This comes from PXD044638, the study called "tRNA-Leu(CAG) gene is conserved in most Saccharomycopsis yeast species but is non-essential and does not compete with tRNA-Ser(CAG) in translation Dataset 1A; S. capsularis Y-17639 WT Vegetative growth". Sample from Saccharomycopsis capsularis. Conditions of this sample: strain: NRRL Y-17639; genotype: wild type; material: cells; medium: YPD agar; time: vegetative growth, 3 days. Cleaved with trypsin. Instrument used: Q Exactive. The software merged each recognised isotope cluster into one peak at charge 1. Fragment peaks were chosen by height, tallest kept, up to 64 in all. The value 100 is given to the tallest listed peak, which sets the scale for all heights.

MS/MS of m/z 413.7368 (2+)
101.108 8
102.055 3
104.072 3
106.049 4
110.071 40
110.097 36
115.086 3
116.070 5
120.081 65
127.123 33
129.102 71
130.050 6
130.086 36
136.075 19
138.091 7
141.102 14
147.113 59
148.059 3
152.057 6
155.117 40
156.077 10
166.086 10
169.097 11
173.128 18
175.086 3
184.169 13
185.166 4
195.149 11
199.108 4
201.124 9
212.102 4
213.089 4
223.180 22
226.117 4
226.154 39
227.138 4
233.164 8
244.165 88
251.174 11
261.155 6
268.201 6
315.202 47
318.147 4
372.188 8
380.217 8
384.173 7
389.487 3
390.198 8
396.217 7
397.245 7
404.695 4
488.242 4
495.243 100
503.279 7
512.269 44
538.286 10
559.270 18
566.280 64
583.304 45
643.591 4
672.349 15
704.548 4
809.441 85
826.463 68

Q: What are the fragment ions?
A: 147.113 [y1] | 244.165 [y2] | 315.202 [y3] | 559.270 [y5] | 672.349 [y6] | 155.117 [b1] | 268.201 [b2] | 397.245 [b3] | 512.269 [b4] | 583.304 [b5] | 129.102 [y1-H2O] | 130.086 [y1-NH3] | 226.154 [y2-H2O] | 227.138 [y2-NH3] | 251.174 [b2-NH3] | 380.217 [b3-NH3] | 495.243 [b4-NH3] | 566.280 [b5-NH3] | 127.123 [a1] | 826.463 [prec] | 141.102 [int AP-CO] | 169.097 [int AP] | 101.108 [immonium K] | 102.055 [immonium E]

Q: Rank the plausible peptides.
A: [Delta:H(2)C(2)]-KLEDAPK
Certainty: 0.90

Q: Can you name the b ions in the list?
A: b1, b2, b3, b4 and b5.

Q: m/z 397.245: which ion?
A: m/z 397.245 is identified as b3, representing the first 3 residues (KLE), charge 1+.

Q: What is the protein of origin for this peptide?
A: Translation elongation factor 1-alpha (A9QGY8), residues 285 to 291; the same sequence is also encoded elsewhere (other genes: 1).

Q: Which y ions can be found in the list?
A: y1, y2, y3, y5 and y6.